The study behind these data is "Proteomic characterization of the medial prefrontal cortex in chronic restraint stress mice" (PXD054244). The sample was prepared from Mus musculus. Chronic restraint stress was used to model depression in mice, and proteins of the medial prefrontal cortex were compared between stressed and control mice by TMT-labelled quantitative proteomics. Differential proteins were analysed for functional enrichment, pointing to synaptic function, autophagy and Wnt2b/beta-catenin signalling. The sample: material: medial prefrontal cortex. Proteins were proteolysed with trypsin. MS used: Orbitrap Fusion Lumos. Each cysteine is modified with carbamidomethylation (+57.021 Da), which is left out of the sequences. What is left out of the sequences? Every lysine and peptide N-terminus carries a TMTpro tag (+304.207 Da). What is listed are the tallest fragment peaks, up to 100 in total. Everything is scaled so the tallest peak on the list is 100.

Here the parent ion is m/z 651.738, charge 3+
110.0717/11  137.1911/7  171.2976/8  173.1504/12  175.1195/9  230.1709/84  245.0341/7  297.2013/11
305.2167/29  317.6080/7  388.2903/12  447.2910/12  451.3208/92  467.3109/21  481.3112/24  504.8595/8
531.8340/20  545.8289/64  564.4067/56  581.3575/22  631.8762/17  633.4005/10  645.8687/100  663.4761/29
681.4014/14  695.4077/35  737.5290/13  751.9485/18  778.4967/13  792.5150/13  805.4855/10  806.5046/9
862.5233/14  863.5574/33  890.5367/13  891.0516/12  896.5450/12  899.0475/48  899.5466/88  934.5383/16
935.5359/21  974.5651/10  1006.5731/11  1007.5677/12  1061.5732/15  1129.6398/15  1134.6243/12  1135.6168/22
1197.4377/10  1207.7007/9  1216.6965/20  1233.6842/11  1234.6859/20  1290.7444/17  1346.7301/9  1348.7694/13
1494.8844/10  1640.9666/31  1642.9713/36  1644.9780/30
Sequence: KSHEAEVLK
Match confidence: 0.99
Modifications: only the fixed ones; Molecular formula: C69[13C]21H152N16[15N]6O24; Monoisotopic mass: 1952.1876 Da; Matched intensity: 43%; Bonds covered: 8 of 8; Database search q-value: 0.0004; Protein: Stathmin (Stmn1, P54227); Neutral mass: 1952.192 Da; Order taken from the database: none
Interpreted peaks:
ion	m/z
Imm-H	110.0717
tag ion	305.2167
y1	451.3208
b3++	481.3112
b4++	545.8289
y2	564.4067
b5++	581.3575
b6++	645.8687
y3	663.4761
b7++	695.4077
b1	737.5290
b8++	751.9485
y4	792.5150
y5	863.5574
y7	1129.6398
y8	1216.6965
b6	1290.7444